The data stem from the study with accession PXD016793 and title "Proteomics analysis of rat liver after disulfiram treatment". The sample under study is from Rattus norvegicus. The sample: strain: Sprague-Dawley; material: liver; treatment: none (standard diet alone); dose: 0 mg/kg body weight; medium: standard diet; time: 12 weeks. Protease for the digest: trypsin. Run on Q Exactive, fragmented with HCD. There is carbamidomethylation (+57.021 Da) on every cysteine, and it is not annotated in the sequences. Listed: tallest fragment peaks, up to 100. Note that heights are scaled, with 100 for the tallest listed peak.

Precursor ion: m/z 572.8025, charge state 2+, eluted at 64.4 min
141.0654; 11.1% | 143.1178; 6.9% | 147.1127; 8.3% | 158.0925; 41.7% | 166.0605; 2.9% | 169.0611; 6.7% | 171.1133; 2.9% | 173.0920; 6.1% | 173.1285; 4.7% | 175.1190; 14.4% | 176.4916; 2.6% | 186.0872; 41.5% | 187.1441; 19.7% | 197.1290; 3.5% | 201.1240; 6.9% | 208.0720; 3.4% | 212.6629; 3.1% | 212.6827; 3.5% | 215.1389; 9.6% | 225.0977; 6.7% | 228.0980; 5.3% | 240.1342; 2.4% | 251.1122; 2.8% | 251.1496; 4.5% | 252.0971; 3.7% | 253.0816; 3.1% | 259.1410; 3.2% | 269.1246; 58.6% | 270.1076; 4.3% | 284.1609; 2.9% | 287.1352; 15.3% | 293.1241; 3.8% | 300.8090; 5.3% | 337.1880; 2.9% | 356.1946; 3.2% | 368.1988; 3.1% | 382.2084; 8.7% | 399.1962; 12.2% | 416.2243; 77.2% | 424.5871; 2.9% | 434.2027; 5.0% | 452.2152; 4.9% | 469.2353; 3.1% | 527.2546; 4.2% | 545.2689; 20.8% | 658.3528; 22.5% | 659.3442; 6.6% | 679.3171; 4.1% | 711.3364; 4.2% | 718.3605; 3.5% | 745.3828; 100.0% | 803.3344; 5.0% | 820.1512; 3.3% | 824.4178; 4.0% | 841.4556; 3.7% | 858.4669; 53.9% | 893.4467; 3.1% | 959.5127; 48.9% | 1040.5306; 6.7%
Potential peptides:
  NATLSLEPGSR	99%
Precursor error: +1.8 ppm
Intensity explained: 79%
Cleavages seen: 7 of 10
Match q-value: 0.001
Protein: Acyl-coenzyme A thioesterase 2, mitochondrial (Acot2, O55171)
Organism: Rattus norvegicus
Neutral mass: 1143.590 Da
Order not shown by the fragments: N1-A2, P8-S10
Peak annotations: 745.3828 [y7]; 416.2243 [y4]; 269.1246 [b3-H2O]; 858.4669 [y8]; 959.5127 [y9]; 158.0925 [a2]; 186.0872 [b2]; 658.3528 [y6]; 545.2689 [y5]; 187.1441 [int(TL-CO)]; 287.1352 [b3]; 175.1190 [y1]; 399.1962 [y4-NH3]; 215.1389 [int(TL)]; 382.2084 [b4-H2O]; 201.1240 [int(LS)]; 169.0611 [b2-NH3]; 173.0920 [int(AT)]; 173.1285 [int(LS-CO)]; 270.1076 [b3-NH3]; 527.2546 [y5-H2O]; 197.1290 [int(TL-H2O)]; 259.1410 [a3]; 469.2353 [b5-H2O]